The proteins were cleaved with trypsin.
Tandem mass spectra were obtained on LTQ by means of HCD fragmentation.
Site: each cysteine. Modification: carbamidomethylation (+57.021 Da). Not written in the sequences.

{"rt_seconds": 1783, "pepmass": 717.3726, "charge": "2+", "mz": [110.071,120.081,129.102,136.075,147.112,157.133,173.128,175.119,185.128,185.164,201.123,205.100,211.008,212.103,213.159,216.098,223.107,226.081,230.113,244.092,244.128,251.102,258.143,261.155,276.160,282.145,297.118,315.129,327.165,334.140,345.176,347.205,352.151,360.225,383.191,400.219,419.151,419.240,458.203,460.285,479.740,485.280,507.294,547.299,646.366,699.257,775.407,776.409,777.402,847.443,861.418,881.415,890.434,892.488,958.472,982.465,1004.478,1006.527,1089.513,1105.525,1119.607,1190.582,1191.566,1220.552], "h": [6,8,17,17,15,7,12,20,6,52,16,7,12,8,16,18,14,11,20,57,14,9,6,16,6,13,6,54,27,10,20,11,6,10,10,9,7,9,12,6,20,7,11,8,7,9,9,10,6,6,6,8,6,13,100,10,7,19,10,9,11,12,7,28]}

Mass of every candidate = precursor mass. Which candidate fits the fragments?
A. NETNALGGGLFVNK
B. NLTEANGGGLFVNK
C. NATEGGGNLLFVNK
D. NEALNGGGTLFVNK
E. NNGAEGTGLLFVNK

NEALNGGGTLFVNK, option D. Tally of matched b and y ions: 5 for A, 4 for B, 4 for C, 9 for D and 4 for E.

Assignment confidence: 99%
Peak annotations: 120.081 imm. F; 129.102 y1-H2O; 147.112 y1; 216.098 a2; 226.081 b2-H2O; 244.092 b2; 244.128 y2-NH3; 261.155 y2; 297.118 b3-H2O; 315.129 b3; 360.225 y3; 507.294 y4; 892.488 y9; 1006.527 y10; 1119.607 y11
Likely interfering peptide: IVDTNDEWIATR/2 at m/z 716.86, with 175.119 y1; 213.159 b2; 347.205 y3; 460.285 y4; 646.366 y5; 775.407 y6; 890.434 y7; 1004.478 y8; 1105.525 y9; 1220.552 y10